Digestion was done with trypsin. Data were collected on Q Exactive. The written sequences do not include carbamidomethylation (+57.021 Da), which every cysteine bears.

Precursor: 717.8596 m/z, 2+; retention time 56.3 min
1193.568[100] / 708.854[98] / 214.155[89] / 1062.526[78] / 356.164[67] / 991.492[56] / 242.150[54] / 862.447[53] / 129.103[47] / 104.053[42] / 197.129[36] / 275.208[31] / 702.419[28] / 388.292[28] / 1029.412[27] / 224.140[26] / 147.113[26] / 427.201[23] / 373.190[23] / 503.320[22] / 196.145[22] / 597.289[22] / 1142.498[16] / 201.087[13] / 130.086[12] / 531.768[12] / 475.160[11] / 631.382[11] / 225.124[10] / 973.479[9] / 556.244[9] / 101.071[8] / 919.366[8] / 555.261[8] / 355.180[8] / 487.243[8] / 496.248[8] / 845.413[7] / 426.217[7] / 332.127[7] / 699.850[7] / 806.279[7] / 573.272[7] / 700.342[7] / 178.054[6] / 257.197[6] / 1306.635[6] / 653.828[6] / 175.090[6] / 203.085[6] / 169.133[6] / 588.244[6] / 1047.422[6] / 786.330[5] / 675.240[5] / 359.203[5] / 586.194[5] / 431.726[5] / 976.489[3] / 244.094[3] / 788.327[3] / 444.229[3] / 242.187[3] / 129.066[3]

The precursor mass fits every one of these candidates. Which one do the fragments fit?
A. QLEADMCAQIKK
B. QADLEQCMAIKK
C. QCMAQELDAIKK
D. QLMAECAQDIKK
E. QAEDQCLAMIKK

QLMAECAQDIKK (D).

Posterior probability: 99%
What each peak is: 1193.568 y10, 708.854 prec-H2O^2+, 214.155 a2, 1062.526 y9, 356.164 b3-NH3, 991.492 y8, 242.150 b2, 862.447 y7, 129.103 y1-H2O, 104.053 imm. M, 275.208 y2, 702.419 y6, 388.292 y3, 1029.412 b9-H2O, 224.140 b2-H2O, 147.113 y1, 427.201 b4-NH3, 373.190 b3, 503.320 y4, 597.289 y10^2+, 1142.498 b10-H2O, 201.087 int(AE), 130.086 y1-NH3, 531.768 y9^2+, 475.160 int(CAQD), 631.382 y5, 225.124 b2-NH3, 973.479 y8-H2O, 556.244 b5-NH3, 101.071 a1, 555.261 b5-H2O, 355.180 b3-H2O, 487.243 y8-H2O^2+, 496.248 y8^2+, 845.413 y7-NH3, 426.217 b4-H2O, 332.127 int(MAE), 573.272 b5, 257.197 y2-H2O, 653.828 y11^2+, 175.090 int(MA-CO), 203.085 int(MA), 1047.422 b9, 786.330 b7-H2O, 431.726 y7^2+, 244.094 int(QD), 444.229 b4, 242.187 int(IK)